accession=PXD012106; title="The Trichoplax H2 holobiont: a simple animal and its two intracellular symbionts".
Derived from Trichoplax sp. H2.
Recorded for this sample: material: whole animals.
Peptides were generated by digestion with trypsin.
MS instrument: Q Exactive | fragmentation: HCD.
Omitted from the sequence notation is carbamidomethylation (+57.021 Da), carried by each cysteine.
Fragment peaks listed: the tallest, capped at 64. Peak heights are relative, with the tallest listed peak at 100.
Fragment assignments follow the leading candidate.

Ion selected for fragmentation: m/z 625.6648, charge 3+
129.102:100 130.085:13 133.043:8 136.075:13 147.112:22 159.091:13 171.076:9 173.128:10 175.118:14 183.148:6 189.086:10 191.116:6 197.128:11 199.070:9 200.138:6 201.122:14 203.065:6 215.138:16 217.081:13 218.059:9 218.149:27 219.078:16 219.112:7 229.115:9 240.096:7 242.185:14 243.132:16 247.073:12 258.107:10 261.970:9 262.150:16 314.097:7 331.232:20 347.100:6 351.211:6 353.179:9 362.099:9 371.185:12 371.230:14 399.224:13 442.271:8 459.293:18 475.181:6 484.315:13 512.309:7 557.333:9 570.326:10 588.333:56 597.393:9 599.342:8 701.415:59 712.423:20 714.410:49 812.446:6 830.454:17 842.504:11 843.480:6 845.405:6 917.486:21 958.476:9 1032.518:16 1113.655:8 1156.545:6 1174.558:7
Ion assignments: 129.102 [y1-H2O], 130.085 [y1-NH3], 147.112 [y1], 189.086 [int(SE-CO)], 199.070 [int(SE-H2O)], 200.138 [y2-H2O], 201.122 [y2-NH3], 203.065 [int(DS)], 215.138 [int(EI-CO)], 217.081 [int(SE)], 218.149 [y2], 219.078 [int(DM-CO)], 229.115 [int(LD)], 240.096 [int(EQ-H2O)], 242.185 [b2], 243.132 [int(EI)], 247.073 [int(DM)], 258.107 [int(EQ)], 331.232 [y3], 351.211 [y6^2+], 362.099 [int(DMD)], 371.230 [b3], 459.293 [y4], 475.181 [int(LDMD)], 484.315 [b4], 570.326 [y5-H2O], 588.333 [y5], 597.393 [b5], 701.415 [y6], 712.423 [b6], 812.446 [y7-H2O], 830.454 [y7], 917.486 [y8], 958.476 [b8], 1032.518 [y9], 1156.545 [b10-H2O], 1174.558 [b10]
Rank 1: IKEILDMDSEIEQLAK (prob. 99%)
Elemental formula: C81H139N19O29S
Monoisotopic mass: 1873.9707 Da
Intensity explained: 69%
Bonds covered: 14 of 15
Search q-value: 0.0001
Measured neutral mass: 1873.973 Da
Residues whose order the peaks leave open: I1-K2